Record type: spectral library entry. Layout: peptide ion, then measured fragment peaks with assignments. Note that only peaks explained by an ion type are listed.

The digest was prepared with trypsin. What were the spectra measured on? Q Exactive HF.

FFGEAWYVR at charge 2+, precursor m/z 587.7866
120.081,100 [imm F]; 880.430,57 [y7]; 267.149,41 [a2]; 694.369,19 [y5]; 175.119,11 [y1];
1027.494,10 [y8]; 623.329,9 [y4]; 295.144,6 [b2]; 136.075,6 [imm Y]; 102.055,4 [imm E];
187.071,4 [int(GE)]; 823.406,3 [y6]; 437.250,3 [y3]; 159.077,2 [int(GE-CO)]; 463.203,2 [b4-H2O];
159.092,2 [imm W]; 84.045,2 [imm E-H2O]; 352.166,2 [b3]; 258.108,2 [int(GEA)]
Confidence in the match: firm, 99%

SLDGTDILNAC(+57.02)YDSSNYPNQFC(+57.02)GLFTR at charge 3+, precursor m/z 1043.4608
1239.596,100 [y10]; 900.442,24 [y7]; 753.372,23 [y6]; 620.301,20 [y10^2+]; 593.340,17 [y5];
423.236,16 [y3]; 1142.546,12 [y9]; 1402.652,11 [y11]; 702.337,11 [b7]; 571.236,10 [b6-H2O];
684.321,10 [b7-H2O]; 1028.505,10 [y8]; 276.167,10 [y2]; 340.161,8 [int(PNQ)]; 1222.572,8 [y10-NH3];
589.247,6 [b6]; 1000.493,6 [b10]; 389.130,6 [int(DGTD)]; 701.831,5 [y11^2+]; 797.403,4 [b8-H2O];
439.129,4 [int(C(+57.02)YD)]; 611.784,4 [y10-NH3^2+]; 1125.520,4 [y9-NH3]; 1516.698,4 [y12]; 316.152,2 [b3];
1011.480,2 [y8-NH3]; 474.220,2 [b5]; 929.463,2 [b9]; 387.186,2 [int(LDGT)]; 1603.723,2 [y13];
983.473,2 [b10-NH3]; 456.206,2 [b5-H2O]; 278.114,2 [int(NY)]; 982.489,2 [b10-H2O]
Confidence in the match: firm, 99%

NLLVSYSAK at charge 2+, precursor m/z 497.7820
200.139,100 [a2]; 86.097,43 [imm L/I]; 767.431,39 [y7]; 654.346,38 [y6]; 555.278,30 [y5];
228.134,28 [b2]; 305.182,17 [y3]; 341.219,14 [b3]; 468.247,8 [y4]; 218.150,7 [y2];
147.113,6 [y1]; 282.182,6 [int(LVS-H2O)]; 129.102,5 [y1-H2O]; 185.165,4 [int(LV-CO)]; 251.103,4 [int(SY)];
338.133,4 [int(SYS)]; 213.160,4 [int(LV)]; 323.207,3 [b3-H2O]; 136.076,3 [imm Y]; 87.056,3 [a1];
72.082,3 [imm V]; 320.123,3 [int(SYS-H2O)]; 300.192,3 [int(LVS)]; 223.108,3 [int(SY-CO)]; 324.192,3 [b3-NH3];
130.086,2 [y1-NH3]; 211.107,1 [b2-NH3]; 636.335,1 [y6-H2O]; 749.419,1 [y7-H2O]; 84.081,1 [imm K-NH3];
537.267,1 [y5-H2O]; 287.173,1 [y3-H2O]
Confidence in the match: firm, 99%

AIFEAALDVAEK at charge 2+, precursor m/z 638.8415
157.134,100 [a2]; 120.081,91 [imm F]; 816.447,76 [y8]; 185.129,54 [b2]; 277.119,40 [int(FE)];
249.124,39 [int(FE-CO)]; 1092.562,36 [y10]; 945.487,33 [y9]; 745.413,30 [y7]; 446.258,27 [y4];
347.193,20 [y3]; 674.369,19 [y6]; 348.155,18 [int(FEA)]; 561.287,12 [y5]; 147.113,12 [y1];
129.102,12 [y1-H2O]; 332.196,11 [b3]; 201.124,9 [int(LD-CO)]; 927.479,5 [y9-H2O]; 229.117,4 [int(LD)];
300.156,4 [int(ALD)]; 102.055,4 [imm E]; 130.087,4 [y1-NH3]; 276.154,3 [y2]; 461.241,3 [b4];
201.088,3 [int(EA)]; 258.146,3 [y2-H2O]
Confidence in the match: firm, 99%

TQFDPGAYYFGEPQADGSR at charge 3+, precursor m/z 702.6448
730.348,100 [y7]; 916.412,57 [y9]; 365.677,43 [y7^2+]; 319.172,42 [y3]; 717.321,26 [b7];
226.118,25 [int(PQ)]; 505.234,20 [y5]; 230.113,19 [b2]; 633.293,12 [y6]; 175.118,10 [y1];
155.081,6 [int(PG)]; 488.215,5 [y5-NH3]; 434.195,5 [y4]; 859.388,5 [y8]; 699.311,4 [b7-H2O];
898.400,4 [y9-H2O]
Confidence in the match: good, 95%
Alternatives: TQFDPGAYFYGEPQADGSR - speculative, 5%